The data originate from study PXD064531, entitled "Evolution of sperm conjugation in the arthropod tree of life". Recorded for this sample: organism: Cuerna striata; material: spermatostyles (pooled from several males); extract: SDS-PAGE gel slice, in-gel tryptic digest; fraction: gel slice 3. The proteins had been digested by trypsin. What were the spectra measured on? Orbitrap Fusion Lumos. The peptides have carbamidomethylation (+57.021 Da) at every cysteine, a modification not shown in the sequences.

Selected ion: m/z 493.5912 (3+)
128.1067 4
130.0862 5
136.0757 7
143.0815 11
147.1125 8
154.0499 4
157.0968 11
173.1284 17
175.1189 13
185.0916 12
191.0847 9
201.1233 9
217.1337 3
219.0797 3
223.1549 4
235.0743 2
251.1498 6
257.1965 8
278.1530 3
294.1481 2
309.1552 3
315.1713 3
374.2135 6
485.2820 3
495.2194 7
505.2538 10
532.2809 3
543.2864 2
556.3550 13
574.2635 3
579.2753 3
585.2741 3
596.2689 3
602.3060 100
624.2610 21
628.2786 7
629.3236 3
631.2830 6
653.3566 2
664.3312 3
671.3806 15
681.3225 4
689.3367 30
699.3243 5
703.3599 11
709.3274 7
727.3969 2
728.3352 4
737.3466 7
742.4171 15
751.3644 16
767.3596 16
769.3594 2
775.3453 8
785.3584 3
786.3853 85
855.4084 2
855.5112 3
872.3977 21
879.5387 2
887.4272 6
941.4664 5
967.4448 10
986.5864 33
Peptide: HLEDELADGRPVK, 99%
Calculated monoisotopic mass: 1477.7525 Da
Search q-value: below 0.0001
From protein: W2 domain-containing protein (g.31818, A0A1B6GML1)
Precursor neutral mass: 1477.752 Da
Order not fixed by the main ion series: H1-L2, E3-D4, G9-V12
Fragment assignments: 130.0862 [y1-NH3], 147.1125 [y1], 223.1549 [a2], 251.1498 [b2], 495.2194 [b4], 556.3550 [y5], 596.2689 [a5], 624.2610 [b5], 671.3806 [y6], 737.3466 [b6], 742.4171 [y7], 855.5112 [y8]